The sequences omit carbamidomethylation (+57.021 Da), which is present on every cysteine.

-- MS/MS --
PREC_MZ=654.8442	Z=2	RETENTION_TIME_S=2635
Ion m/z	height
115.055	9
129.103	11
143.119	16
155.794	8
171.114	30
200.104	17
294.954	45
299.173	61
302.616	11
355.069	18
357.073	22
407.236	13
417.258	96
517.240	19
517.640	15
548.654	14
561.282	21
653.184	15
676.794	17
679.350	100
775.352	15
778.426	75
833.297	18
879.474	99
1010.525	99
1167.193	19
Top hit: VAQMTVFDKNR
Reliability: confident, 99%
Mods: none | Elemental formula: C56H93N17O17S | Theoretical neutral mass: 1307.6656 Da | From protein: Polycomb protein SUZ12 (SUZ12, Q15022) | Residues: 296-306
What each peak is: 417.258 [y_3], 679.350 [y_5], 778.426 [y_6], 879.474 [y_7], 171.114 [b_2], 299.173 [b_3], 561.282 [y_9-NH3(2+)], 143.119 [a_2], 200.104 [int. AQ]

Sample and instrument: The biological source of the sample is Homo sapiens. The method of fragmentation was HCD.